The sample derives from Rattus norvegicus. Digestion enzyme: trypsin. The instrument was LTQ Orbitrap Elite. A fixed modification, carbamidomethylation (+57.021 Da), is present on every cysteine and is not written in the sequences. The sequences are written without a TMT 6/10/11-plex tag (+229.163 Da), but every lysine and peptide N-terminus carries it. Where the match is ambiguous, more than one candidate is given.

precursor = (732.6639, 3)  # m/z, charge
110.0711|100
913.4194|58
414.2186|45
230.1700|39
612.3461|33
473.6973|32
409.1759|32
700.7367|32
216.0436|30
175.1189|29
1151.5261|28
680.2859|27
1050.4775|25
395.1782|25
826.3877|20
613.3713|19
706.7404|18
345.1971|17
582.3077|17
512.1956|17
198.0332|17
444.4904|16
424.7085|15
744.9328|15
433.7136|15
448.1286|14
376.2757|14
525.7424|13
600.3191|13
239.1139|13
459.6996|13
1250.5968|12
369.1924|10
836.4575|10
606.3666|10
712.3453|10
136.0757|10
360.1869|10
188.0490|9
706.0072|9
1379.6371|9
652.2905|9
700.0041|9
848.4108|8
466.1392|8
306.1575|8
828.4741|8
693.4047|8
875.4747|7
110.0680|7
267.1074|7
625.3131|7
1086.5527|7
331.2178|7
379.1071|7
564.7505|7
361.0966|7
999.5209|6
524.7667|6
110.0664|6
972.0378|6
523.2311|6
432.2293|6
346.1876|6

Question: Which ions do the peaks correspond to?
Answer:
110.0711: immonium H
136.0757: immonium Y
175.1189: y(1)
230.1700: intact tag
239.1139: int(TH)
267.1074: int(HE)
306.1575: y(2)
345.1971: b(1)
360.1869: b(5)-H3PO4²⁺
409.1759: b(5)²⁺
414.2186: b(2)-H3PO4
424.7085: b(6)-H3PO4²⁺
473.6973: b(6)²⁺
512.1956: b(2)
523.2311: b(7)²⁺
524.7667: b(8)-H3PO4²⁺
525.7424: y(9)²⁺
564.7505: b(8)-H2O²⁺
582.3077: b(4)-H3PO4
625.3131: y(5)
652.2905: a(4)
680.2859: b(4)
700.0041: precursor-H3PO4³⁺
712.3453: y(6)
826.3877: y(7)
848.4108: b(6)-H3PO4
913.4194: y(8)
1050.4775: y(9)
1151.5261: y(10)
1250.5968: y(11)
1379.6371: y(12)

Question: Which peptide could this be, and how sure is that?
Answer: {"DS(ph)PAHEVTHSNSGVYMR": 0.99}

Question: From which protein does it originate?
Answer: Solute carrier family 29 member 4 (Slc29a4, F1M2Y4), residues 307 to 323.

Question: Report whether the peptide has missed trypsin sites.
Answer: No, none.

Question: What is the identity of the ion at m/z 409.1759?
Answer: m/z 409.1759 represents b(5)²⁺, namely the first 5 residues (DSPAH), charge 2+.

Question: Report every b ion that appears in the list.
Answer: b1, b2, b4, b5, b6 and b7.